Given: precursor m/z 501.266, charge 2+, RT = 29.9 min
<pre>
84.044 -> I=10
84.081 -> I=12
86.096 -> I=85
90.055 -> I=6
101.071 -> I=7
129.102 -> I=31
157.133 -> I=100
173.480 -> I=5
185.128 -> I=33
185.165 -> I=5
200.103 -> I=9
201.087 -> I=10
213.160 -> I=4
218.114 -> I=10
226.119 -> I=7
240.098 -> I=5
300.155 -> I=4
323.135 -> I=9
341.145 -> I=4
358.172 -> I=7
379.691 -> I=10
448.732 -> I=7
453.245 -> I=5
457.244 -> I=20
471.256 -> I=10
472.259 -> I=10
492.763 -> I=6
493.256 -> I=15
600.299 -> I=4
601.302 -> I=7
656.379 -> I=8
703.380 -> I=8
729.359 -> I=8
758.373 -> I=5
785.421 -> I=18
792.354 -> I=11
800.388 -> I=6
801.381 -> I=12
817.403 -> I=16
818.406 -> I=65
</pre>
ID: AIDNKIEQA
Probability: 99%
PTMs: none; Molecular formula: C42H72N12O16; Monoisotopic mass: 1000.5189 Da; Explained intensity: 52%; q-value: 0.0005; Order not shown by the fragments: A1-I2, N4-E7
Fragment assignments:
90.055: y1
218.114: y2
817.403: y7
185.128: b2
300.155: b3
200.103: y2-H2O
201.087: y2-NH3
157.133: a2
358.172: int(DNK)
471.256: int(IDNK)
84.044: E-H2O immonium
84.081: K-NH3 immonium
86.096: L/I immonium
101.071: Q immonium

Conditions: The material is from Homo sapiens. Experimental condition: run type: fraction series; strain: SK-N-MC expressing HLA-A*02:01; material: cells; health: Ewing sarcoma; treatment: interferon gamma; dose: 100 IU/mL; time: 24 h; extract: HLA class I peptides (bb7.2 immunoprecipitation); fraction: 10. Take into account that no protease digestion was applied to these peptides. The fragmentation method was HCD, and the measurements were made on Orbitrap Fusion.